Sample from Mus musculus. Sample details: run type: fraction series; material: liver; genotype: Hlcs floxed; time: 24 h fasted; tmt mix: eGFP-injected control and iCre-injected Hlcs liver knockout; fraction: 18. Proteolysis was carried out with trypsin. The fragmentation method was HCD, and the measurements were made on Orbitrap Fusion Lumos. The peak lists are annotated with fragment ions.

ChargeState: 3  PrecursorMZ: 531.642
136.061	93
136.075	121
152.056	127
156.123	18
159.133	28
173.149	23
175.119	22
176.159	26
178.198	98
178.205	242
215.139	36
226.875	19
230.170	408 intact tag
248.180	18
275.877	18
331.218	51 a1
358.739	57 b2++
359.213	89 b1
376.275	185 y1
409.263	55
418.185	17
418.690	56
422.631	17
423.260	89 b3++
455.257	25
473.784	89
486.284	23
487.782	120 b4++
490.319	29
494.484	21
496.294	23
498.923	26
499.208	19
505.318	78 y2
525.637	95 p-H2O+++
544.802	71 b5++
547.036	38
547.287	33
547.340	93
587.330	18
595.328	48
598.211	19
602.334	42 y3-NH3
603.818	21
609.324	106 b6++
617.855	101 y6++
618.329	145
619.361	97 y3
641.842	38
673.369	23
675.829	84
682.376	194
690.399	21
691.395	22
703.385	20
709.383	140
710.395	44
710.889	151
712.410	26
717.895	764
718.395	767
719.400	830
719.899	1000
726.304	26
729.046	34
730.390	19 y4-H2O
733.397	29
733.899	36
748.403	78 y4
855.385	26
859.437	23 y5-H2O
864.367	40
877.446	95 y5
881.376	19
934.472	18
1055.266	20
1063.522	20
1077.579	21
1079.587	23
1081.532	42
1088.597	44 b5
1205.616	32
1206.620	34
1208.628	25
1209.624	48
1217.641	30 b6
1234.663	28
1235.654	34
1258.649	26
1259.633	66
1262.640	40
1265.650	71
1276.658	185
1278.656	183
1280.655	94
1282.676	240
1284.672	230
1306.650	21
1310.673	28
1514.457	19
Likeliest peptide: [TMT6plex]-EK[TMT6plex]EENEK[TMT6plex] - 99%
Modifications: a TMT 6/10/11-plex tag on the N-terminus, a TMT 6/10/11-plex tag on K2 and a TMT 6/10/11-plex tag on K7
Chemical formula: C60[13C]12H120N13[15N]3O23
Protein's organism: Mus musculus
Measured neutral mass: 1591.904 Da